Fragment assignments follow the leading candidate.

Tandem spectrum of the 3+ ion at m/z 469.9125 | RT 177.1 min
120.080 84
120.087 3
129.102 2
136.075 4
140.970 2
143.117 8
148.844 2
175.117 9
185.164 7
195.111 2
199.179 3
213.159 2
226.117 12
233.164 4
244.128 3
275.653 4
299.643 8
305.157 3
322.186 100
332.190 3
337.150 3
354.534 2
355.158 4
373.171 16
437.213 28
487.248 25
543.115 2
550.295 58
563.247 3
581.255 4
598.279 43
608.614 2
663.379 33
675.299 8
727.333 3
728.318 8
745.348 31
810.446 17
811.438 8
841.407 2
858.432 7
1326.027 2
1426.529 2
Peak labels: 175.12 [y1+ +R]; 322.19 [y2+ +F]; 437.21 [y3+ +D]; 550.30 [y4+ +L]; 275.65 [y4++]; 663.38 [y5+ +L]; 332.19 [y5++]; 810.45 [y6+ +F]; 244.13 [b2+ +KN[Deamidated]]; 373.17 [b3+ +E]; 598.28 [b5+ +PQ]; 299.64 [b5++]; 745.35 [b6+ +F]; 858.43 [b7+ +L]; 305.16 [y2-NH3+]; 226.12 [b2-H2O+]; 355.16 [b3-H2O+]; 581.26 [b5-NH3+]; 727.33 [b6-H2O+]; 728.32 [b6-NH3+]; 841.41 [b7-NH3+]; 120.08 [immonium F]
Assignment: KN[Deamidated]EPQFLLDFR
Confidence: almost certain, 99%
PTMs: deamidation on N2
Precursor error: -2.7 ppm
Order not shown by the fragments: K1-N2, P4-Q5

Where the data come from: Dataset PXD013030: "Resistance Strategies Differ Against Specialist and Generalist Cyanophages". Recorded for this sample: organism: Synechococcus; treatment: cyanophage infection. Protein cleavage by trypsin. The peptide ions were fragmented by HCD; the mass spectrometer was Q Exactive.